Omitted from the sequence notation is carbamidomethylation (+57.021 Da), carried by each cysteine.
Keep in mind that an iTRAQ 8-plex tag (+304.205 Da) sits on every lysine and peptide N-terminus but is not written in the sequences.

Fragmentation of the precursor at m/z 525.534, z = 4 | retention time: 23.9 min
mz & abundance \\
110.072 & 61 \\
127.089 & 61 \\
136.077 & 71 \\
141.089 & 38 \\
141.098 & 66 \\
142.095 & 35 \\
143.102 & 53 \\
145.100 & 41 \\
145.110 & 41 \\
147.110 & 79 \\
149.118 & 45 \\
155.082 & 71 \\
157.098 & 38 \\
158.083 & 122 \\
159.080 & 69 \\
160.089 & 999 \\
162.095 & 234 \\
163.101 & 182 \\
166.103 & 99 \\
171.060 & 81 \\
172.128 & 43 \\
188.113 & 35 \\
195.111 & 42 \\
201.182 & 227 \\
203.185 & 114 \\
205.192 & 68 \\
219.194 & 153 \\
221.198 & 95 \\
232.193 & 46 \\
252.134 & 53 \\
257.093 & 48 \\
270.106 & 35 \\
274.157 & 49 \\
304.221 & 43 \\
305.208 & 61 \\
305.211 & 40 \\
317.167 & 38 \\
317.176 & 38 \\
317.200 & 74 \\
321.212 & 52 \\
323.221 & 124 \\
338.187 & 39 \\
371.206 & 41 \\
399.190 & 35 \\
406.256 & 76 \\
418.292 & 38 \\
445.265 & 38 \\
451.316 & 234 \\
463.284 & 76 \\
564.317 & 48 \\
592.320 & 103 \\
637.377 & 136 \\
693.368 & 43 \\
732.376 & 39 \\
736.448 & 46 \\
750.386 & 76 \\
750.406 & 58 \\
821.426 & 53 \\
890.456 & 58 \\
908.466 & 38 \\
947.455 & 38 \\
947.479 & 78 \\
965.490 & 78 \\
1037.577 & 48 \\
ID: TGETGASGPPGFVGEK
Match confidence: very strong, 99%
Modified residues: only the fixed ones | Molecular formula: C78[13C]14H147N23[15N]2O30 | Monoisotopic mass: 2098.1156 Da | Taxon: Mus musculus
Fragment ions: 252.134 is GPP internal; 305.211 is cleaved tag; 406.256 is b1; 445.265 is b2-H2O; 451.316 is y1; 463.284 is b2; 564.317 is a3; 592.320 is b3; 637.377 is y3; 693.368 is b4; 732.376 is b5-H2O; 736.448 is y4; 750.386 is b5; 821.426 is b6; 890.456 is b7-H2O; 908.466 is b7; 947.479 is b8-H2O; 965.490 is b8; 1037.577 is y7

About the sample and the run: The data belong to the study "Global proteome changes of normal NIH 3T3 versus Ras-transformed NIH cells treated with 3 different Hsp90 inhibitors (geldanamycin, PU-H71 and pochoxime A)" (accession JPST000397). Species of origin: Mus musculus. The sample: material: cultured fibroblast cells; time: 24 h treatment; medium: DMEM with 10% fetal bovine serum; mixed in run: normal NIH-3T3 and Ras-transformed NIH-3T3 cells treated with vehicle (DMSO), geldanamycin, PU-H71 or pochoxime A. Peptides were produced with trypsin as the protease. The instrument used was TripleTOF 5600.